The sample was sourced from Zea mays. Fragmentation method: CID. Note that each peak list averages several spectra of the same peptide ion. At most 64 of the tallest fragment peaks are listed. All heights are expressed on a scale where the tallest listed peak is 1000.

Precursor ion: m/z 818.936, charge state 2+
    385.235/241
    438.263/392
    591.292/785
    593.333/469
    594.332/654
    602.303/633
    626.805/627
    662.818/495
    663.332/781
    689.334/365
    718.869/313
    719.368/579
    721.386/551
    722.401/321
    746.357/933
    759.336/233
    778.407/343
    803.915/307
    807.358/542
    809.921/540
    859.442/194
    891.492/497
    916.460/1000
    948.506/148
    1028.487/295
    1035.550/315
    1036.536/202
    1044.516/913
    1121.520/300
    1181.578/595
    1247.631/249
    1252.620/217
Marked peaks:
- 602.303: y6
- 689.334: y7
- 746.357: y8
- 859.442: y9
- 916.460: y10
- 1044.516: y11
- 1181.578: y12
- 591.292: y12++
- 1252.620: y13
- 626.805: y13++
- 718.869: y15++
- 385.235: b4
- 593.333: b6
- 721.386: b7
- 778.407: b8
- 891.492: b9
- 948.506: b10
- 1035.550: b11
- 1247.631: b13
- 438.263: b5-H2O
- 809.921: p-H2O++
- 722.401: b7 M+1
- 1036.536: b11 M+1
Top candidate: SLLAAHQGLGSPDSGVK
Probability correct: 99%
Order not shown by the fragments: S1-L2, L3-A4, P12-D13, S14-K17